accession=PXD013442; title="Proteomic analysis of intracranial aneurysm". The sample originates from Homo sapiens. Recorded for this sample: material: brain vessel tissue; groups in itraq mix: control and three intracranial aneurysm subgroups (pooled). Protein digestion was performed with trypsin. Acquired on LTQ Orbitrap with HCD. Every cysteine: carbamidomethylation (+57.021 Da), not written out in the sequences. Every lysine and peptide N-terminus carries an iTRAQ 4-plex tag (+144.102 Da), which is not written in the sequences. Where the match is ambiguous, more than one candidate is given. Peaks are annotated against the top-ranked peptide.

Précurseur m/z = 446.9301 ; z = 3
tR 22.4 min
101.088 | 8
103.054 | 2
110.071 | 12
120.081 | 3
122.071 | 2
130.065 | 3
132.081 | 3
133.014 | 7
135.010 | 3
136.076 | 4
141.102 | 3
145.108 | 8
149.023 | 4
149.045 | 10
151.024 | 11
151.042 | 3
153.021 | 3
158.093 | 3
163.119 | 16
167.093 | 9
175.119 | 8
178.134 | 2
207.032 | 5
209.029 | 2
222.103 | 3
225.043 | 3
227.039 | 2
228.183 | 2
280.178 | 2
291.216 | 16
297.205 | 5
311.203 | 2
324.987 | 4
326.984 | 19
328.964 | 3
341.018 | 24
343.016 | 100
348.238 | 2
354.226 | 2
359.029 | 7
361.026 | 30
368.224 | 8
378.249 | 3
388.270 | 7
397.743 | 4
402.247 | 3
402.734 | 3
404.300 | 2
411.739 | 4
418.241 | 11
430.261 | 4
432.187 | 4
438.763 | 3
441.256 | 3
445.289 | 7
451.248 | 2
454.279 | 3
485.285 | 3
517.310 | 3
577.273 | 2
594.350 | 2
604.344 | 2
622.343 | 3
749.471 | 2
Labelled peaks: {"y1": 175.119, "y4": 418.241, "y5": 517.310, "y6": 604.344, "b3++": 311.203, "b4++": 368.224, "b5++": 411.739, "y1-NH3": 158.093, "b5-H2O++": 402.734, "prec-NH3+++": 441.256, "imm F": 120.081, "intact tag": 145.108}
Leading candidate: KGFNSVATAR
Reliability: probable
Alternatives: none
Monoisotopic mass: 1337.7659 Da; Mass error: +1.9 ppm; Intensity explained: 13%; Bonds covered: 5 of 9; Protein: Epoxide hydrolase 1 (EPHX1, P07099); Protein positions: 197-206; Observed mass: 1337.768 Da; Residues the ladder does not order: K1-F3, A7-A9